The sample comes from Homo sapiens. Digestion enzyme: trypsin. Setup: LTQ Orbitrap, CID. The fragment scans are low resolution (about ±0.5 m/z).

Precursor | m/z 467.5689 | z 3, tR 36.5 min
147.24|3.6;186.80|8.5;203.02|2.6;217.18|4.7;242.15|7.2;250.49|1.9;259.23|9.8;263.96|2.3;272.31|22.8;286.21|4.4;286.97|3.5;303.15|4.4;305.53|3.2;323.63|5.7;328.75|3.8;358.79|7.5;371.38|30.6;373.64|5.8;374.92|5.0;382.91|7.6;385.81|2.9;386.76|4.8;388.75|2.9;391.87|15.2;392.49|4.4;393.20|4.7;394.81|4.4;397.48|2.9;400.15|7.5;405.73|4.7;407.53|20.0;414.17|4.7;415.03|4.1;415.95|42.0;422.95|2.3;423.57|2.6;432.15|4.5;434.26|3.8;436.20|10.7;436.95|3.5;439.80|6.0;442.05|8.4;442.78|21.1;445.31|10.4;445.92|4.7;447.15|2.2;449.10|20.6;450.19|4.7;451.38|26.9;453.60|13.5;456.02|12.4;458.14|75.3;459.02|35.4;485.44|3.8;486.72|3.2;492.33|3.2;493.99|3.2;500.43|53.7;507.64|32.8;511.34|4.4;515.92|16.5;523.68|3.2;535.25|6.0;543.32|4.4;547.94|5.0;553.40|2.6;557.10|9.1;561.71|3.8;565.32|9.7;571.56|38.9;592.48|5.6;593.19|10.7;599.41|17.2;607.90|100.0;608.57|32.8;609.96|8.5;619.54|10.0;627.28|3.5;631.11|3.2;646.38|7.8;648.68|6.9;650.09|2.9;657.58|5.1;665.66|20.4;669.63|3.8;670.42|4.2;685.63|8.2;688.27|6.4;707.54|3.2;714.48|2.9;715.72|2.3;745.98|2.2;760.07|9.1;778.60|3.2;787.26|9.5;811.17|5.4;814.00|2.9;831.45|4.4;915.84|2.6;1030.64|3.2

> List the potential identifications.
#1 ADFREPNAEVPR | 99%

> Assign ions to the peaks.
272.31 = y2+, 371.38 = y3+, 500.43 = y4+, 571.56 = y5+, 685.63 = y6+, 391.87 = y7++, 607.90 = y10++, 665.66 = y11++, 619.54 = b5+, 358.79 = b6++, 415.95 = b7++, 451.38 = b8++, 1030.64 = b9+, 515.92 = b9++, 565.32 = b10++, 553.40 = y5-H2O+

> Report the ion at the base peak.
The ion y10++ accounts for m/z 607.90: the last 10 residues (FREPNAEVPR), charge 2+.

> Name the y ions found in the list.
y2, y3, y4, y5, y6, y7, y10 and y11.

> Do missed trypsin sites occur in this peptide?
Count: 1. Location: after R4.

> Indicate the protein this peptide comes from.
OCIA domain-containing protein 1 (OCIAD1, Q9NX40), residues 5 to 16.